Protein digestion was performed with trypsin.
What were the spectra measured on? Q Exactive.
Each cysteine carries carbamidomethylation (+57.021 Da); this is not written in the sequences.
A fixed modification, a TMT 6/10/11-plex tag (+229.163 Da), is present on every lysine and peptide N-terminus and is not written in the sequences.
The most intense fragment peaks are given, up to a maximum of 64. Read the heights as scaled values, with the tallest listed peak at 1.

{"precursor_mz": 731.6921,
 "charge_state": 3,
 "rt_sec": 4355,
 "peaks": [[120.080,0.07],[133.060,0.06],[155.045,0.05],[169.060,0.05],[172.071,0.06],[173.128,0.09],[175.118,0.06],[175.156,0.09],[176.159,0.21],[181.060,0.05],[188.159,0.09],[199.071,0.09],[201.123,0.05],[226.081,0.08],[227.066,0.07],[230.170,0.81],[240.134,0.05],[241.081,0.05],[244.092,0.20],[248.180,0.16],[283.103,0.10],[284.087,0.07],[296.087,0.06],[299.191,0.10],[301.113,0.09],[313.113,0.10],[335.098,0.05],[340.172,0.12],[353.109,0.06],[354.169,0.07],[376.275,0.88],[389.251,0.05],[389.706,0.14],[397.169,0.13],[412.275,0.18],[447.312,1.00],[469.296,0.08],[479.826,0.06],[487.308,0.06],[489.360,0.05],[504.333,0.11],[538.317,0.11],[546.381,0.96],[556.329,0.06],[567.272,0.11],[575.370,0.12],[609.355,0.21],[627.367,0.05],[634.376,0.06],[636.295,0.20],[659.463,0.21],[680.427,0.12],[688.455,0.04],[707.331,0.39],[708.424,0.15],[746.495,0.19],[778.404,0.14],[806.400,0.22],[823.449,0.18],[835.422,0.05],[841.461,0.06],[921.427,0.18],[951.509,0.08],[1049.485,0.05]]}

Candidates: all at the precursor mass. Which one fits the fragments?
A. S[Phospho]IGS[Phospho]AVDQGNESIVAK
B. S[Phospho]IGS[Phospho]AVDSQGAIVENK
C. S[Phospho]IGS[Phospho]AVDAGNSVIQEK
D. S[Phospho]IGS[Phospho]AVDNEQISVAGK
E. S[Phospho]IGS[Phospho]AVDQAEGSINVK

A fits best.

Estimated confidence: near certain, 99%
Fragment matches: 172.071 -> int GN, 173.128 -> int SI-CO, 201.123 -> int SI, 230.170 -> cleaved tag, 244.092 -> int DQ, 301.113 -> int DQG, 376.275 -> y1, 397.169 -> b1, 412.275 -> b2-H3PO4, 447.312 -> y2, 469.296 -> b3-H3PO4, 546.381 -> y3, 567.272 -> b3, 636.295 -> b4-H3PO4, 659.463 -> y4, 707.331 -> b5-H3PO4, 746.495 -> y5, 806.400 -> b6-H3PO4, 921.427 -> b7-H3PO4, 1049.485 -> b8-H3PO4